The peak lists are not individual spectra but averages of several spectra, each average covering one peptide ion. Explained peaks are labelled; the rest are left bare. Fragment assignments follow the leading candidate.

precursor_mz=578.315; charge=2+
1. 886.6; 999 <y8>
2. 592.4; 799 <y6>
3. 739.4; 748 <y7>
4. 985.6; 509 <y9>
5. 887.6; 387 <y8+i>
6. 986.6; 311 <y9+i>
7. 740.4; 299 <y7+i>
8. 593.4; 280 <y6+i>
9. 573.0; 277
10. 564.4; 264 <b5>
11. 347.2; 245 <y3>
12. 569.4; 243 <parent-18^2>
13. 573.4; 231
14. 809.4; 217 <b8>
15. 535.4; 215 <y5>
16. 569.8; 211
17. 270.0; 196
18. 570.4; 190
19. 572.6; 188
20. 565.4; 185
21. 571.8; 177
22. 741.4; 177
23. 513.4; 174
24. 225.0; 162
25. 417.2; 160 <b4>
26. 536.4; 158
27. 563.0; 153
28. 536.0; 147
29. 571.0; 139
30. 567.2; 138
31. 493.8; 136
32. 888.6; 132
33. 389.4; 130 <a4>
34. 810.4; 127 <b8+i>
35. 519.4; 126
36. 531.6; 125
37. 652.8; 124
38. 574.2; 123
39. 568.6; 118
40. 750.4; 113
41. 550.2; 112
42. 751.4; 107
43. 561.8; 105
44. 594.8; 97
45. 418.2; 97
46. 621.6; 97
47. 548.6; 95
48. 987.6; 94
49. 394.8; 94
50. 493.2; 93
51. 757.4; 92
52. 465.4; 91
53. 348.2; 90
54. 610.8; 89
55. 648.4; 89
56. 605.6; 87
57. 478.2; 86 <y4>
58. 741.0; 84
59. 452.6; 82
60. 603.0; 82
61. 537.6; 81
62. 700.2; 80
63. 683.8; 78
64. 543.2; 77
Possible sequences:
1. VAVFFGGMSIK (99%)
Elemental formula: C55H86N12O13S
Calculated mass: 1154.6158 Da

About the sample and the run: Sample from Danio rerio. The technique used to fragment the peptides was CID. Expect fragment mass errors of up to 0.5 m/z.